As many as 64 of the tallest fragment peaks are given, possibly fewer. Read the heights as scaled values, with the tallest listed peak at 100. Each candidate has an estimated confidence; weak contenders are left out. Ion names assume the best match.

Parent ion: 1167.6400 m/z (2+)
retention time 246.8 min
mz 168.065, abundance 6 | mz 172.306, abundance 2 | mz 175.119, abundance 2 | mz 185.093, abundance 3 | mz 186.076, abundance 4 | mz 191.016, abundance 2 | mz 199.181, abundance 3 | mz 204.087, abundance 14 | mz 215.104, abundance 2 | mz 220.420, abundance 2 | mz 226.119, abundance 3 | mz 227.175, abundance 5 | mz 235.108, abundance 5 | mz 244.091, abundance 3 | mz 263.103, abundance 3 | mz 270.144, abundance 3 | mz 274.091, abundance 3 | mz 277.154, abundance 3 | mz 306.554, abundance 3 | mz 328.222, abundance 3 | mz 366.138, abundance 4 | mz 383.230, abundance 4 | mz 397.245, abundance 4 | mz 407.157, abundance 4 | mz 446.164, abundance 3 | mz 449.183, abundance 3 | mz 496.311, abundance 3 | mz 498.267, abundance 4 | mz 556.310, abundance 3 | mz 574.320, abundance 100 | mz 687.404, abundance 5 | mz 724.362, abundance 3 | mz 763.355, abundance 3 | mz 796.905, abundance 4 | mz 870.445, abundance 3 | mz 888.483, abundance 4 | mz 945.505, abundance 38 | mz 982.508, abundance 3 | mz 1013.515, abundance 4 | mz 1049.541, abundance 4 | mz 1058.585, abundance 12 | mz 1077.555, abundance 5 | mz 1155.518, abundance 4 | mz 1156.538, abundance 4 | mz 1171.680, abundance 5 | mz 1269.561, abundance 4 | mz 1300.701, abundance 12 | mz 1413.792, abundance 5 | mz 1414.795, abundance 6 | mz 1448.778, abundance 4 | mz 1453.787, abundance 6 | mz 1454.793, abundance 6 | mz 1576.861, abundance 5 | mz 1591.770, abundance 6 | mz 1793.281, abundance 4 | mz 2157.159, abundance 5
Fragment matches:
574.32  y6
687.40  y7
888.48  y9
945.51  y10
1058.59  y11
1171.68  y12
1300.70  y13
1413.79  y14
1576.86  y15
227.18  b2
328.22  b3
556.31  y6-H2O
397.25  b4-H2O
496.31  b5-H2O
199.18  a2
215.10  internal VD
244.09  internal DQ
277.15  internal YL
407.16  internal DQY
1414.80  y14 13C
Best hit: ILTSVDQYLELIGNSLPGTTAK via the M+1 peak (90%)
Modified residues: none; Intensity explained: 61%; Organism: Homo sapiens; Order not shown by the fragments: S4-Q7, N14-S15, P17-K22

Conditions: Taxonomy: Homo sapiens. Cleavage enzyme: trypsin. The data were collected using HCD fragmentation.